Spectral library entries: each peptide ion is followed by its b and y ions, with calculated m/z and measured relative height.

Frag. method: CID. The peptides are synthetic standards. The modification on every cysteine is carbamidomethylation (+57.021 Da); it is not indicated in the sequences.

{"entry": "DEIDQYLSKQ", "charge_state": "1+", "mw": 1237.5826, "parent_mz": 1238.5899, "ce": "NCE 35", "peaks": [[358.161,60,"b3"],[362.203,50,"y3"],[473.188,80,"b4"],[475.287,240,"y4"],[601.246,110,"b5"],[638.351,240,"y5"],[764.310,999,"b6"],[766.409,480,"y6"],[877.394,879,"b7"],[881.436,180,"y7"],[964.426,749,"b8"],[994.520,350,"y8"],[1092.521,430,"b9"],[1123.563,569,"y9"]]}

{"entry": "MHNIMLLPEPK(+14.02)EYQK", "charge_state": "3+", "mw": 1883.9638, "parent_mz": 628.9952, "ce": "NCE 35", "peaks": [[269.107,230,"b2"],[355.198,10,"y5++"],[370.683,10,"b6++"],[383.150,70,"b3"],[403.724,170,"y6++"],[427.225,20,"b7++"],[438.235,30,"y3"],[468.245,30,"y7++"],[496.234,70,"b4"],[516.772,270,"y8++"],[567.277,10,"y4"],[573.314,90,"y9++"],[588.799,70,"b10++"],[659.854,20,"b11++"],[695.376,280,"y11++"],[724.375,40,"b12++"],[740.358,120,"b6"],[751.918,230,"y12++"],[806.441,140,"y6"],[808.939,999,"y13++"],[853.442,120,"b7"],[869.936,50,"b14++"],[877.469,90,"y14++"],[1032.536,260,"y8"],[1079.538,40,"b9"],[1145.620,20,"y9"]]}

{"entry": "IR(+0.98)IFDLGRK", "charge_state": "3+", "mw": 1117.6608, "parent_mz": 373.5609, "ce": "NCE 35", "peaks": [[147.113,10,"y1"],[237.163,699,"y4++"],[271.176,60,"b2"],[294.677,40,"y5++"],[360.235,110,"y3"],[368.211,80,"y6++"],[384.261,20,"b3"],[424.753,999,"y7++"],[473.319,40,"y4"],[486.785,10,"b8++"],[503.296,130,"y8++"],[588.346,30,"y5"],[646.356,80,"b5"]]}

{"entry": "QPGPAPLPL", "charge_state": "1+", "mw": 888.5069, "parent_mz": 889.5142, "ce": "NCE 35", "peaks": [[439.292,692,"y4"],[451.230,77,"b5"],[607.381,115,"y6"],[661.367,423,"b7"],[664.403,999,"y7"],[758.420,77,"b8"],[761.456,192,"y8"]]}

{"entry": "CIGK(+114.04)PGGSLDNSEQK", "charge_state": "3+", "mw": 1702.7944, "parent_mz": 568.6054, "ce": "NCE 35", "peaks": [[246.127,470,"y4++"],[274.122,160,"b2"],[275.171,80,"y2"],[331.143,50,"b3"],[335.671,10,"b5++"],[364.181,20,"b6++"],[392.692,30,"b7++"],[404.214,20,"y3"],[417.204,50,"y7++"],[436.208,40,"b8++"],[460.720,30,"y8++"],[489.230,30,"y9++"],[491.246,80,"y4"],[492.750,130,"b9++"],[517.741,20,"y10++"],[550.264,160,"b10++"],[573.281,40,"b4"],[605.289,150,"y5"],[607.285,20,"b11++"],[650.801,30,"b12++"],[670.334,20,"b5"],[687.336,60,"y12++"],[715.847,999,"y13++"],[720.316,410,"y6"],[727.356,30,"b6"],[772.389,50,"y14++"],[779.352,60,"b14++"],[784.377,20,"b7"],[833.400,100,"y7"],[871.409,20,"b8"],[920.432,40,"y8"],[977.453,40,"y9"],[1034.475,40,"y10"],[1131.528,220,"y11"]]}

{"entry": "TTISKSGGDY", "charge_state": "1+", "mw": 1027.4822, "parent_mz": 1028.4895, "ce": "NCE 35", "peaks": [[316.187,10,"b3"],[403.219,110,"b4"],[498.183,30,"y5"],[531.314,160,"b5"],[618.346,290,"b6"],[626.278,220,"y6"],[675.367,110,"b7"],[713.310,539,"y7"],[732.389,90,"b8"],[826.394,220,"y8"],[847.416,999,"b9"],[927.442,30,"y9"]]}

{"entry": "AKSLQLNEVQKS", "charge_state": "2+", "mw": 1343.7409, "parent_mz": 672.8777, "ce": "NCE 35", "peaks": [[200.139,89,"b2"],[234.145,107,"y2"],[287.171,89,"b3"],[362.203,54,"y3"],[378.224,18,"b7++"],[400.255,89,"b4"],[442.745,196,"b8++"],[461.272,660,"y4"],[473.254,161,"y8++"],[492.280,36,"b9++"],[528.314,214,"b5"],[529.796,178,"y9++"],[556.309,999,"b10++"],[573.312,232,"y10++"],[590.314,125,"y5"],[620.356,268,"b11++"],[637.359,518,"y11++"],[641.398,446,"b6"],[704.357,232,"y6"],[755.441,161,"b7"],[817.441,321,"y7"],[884.484,143,"b8"],[945.500,161,"y8"],[983.552,464,"b9"],[1058.584,107,"y9"],[1111.611,820,"b10"],[1145.616,571,"y10"]]}

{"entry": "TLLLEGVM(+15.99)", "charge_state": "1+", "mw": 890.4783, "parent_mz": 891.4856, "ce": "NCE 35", "peaks": [[265.122,20,"y2"],[322.143,30,"y3"],[328.223,40,"b3"],[441.307,60,"b4"],[451.186,210,"y4"],[564.270,310,"y5"],[570.350,250,"b5"],[627.371,190,"b6"],[677.354,210,"y6"],[726.440,999,"b7"]]}